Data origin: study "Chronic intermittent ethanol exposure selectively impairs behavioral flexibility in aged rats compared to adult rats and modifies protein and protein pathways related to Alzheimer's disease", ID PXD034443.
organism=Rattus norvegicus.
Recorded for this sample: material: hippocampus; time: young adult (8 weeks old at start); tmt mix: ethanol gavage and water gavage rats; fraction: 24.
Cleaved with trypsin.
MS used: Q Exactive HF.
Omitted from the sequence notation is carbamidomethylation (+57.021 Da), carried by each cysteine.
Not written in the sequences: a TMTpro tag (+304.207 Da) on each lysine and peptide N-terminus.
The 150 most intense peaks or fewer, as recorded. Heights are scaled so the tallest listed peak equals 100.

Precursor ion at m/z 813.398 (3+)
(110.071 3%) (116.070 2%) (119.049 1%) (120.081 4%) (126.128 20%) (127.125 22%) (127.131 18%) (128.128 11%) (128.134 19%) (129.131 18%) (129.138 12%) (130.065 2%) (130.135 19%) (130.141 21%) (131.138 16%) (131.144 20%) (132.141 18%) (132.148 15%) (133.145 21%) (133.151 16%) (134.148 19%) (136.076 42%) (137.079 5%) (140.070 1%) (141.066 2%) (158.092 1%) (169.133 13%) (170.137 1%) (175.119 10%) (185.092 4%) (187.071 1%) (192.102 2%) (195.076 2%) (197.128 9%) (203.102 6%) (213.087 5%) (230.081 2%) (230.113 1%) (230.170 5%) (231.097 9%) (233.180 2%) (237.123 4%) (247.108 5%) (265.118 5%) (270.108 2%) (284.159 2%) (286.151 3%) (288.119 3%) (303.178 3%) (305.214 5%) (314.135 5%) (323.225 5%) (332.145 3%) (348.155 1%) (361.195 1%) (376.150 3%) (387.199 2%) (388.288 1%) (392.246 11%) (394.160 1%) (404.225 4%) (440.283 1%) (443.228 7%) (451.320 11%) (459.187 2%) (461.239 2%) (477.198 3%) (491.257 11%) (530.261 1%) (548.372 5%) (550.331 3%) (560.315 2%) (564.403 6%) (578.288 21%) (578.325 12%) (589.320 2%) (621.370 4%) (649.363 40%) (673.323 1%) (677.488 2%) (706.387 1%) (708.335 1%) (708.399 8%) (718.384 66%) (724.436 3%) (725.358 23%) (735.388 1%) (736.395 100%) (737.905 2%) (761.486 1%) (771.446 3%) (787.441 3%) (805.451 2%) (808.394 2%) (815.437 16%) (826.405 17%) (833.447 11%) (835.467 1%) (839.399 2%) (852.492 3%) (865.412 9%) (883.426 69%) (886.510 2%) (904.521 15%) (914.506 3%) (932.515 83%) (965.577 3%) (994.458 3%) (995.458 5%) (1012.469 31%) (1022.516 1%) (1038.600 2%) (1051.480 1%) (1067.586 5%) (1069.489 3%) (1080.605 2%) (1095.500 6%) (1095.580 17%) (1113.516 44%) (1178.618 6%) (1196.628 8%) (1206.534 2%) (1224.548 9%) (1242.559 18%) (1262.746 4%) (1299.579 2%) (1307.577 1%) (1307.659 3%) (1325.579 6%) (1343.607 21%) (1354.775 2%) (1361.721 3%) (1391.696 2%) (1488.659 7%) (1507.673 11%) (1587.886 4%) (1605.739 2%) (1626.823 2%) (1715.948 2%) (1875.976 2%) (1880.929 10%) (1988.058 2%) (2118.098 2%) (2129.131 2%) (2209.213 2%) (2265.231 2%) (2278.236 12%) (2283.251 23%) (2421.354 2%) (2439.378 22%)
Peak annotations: 175.119 is y1 +R, 303.178 is y2 +Q, 404.225 is y3 +T, 491.257 is y4 +S, 578.288 is y5 +S, 725.358 is y6 +F, 826.405 is y7 +T, 883.426 is y8 +G, 1012.469 is y9 +E, 1113.516 is y10 +T, 1242.559 is y11 +E, 1343.607 is y12 +T, 1605.739 is y14 +VY, 392.246 is b1 +S, 578.325 is b2 +W, 649.363 is b3 +A, 736.395 is b4 +S, 833.447 is b5 +P, 932.515 is b6 +V, 1095.580 is b7 +Y, 1196.628 is b8 +T, 158.092 is y1-NH3, 286.151 is y2-NH3, 387.199 is y3-NH3, 708.335 is y6-NH3, 808.394 is y7-H2O, 865.412 is y8-H2O, 994.458 is y9-H2O, 1095.500 is y10-H2O, 1224.548 is y11-H2O, 1488.659 is y13-H2O, 560.315 is b2-H2O, 718.384 is b4-H2O, 815.437 is b5-H2O, 914.506 is b6-H2O, 1178.618 is b8-H2O, 1307.659 is b9-H2O, 550.331 is a2, 621.370 is a3, 708.399 is a4, 805.451 is a5, 904.521 is a6, 1067.586 is a7, 169.133 is internal PV-CO, 185.092 is internal SP, 187.071 is internal EG, 197.128 is internal PV, 203.102 is internal TE-CO, 213.087 is internal TE-H2O, 230.113 is internal TQ, 231.097 is internal TE, 237.123 is internal YT-CO, 247.108 is internal YT-H2O, 265.118 is internal YT, 270.108 is internal TEG-H2O, 284.159 is internal SPV, 288.119 is internal TEG, 314.135 is internal TET-H2O, 332.145 is internal TET, 376.150 is internal YTE-H2O, 394.160 is internal YTE, 461.239 is internal PVYT, 120.081 is immonium F, 136.076 is immonium Y, 305.214 is intact tag, 126.128 is reporter, 127.125 is reporter, 127.131 is reporter, 128.128 is reporter, 128.134 is reporter, 129.131 is reporter, 129.138 is reporter, 130.135 is reporter, 130.141 is reporter, 131.138 is reporter, 131.144 is reporter, 132.141 is reporter, 132.148 is reporter, 133.145 is reporter, 133.151 is reporter, 134.148 is reporter, 137.079 is immonium Y isotope, 170.137 is internal PV-CO isotope
Proposed peptides:
  SWASPVYTETEGTFSSTQR	0.99
Explained intensity: 83%; Bond coverage: 18 of 18; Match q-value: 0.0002; Taxon: Rattus norvegicus; Observed mass: 2437.172 Da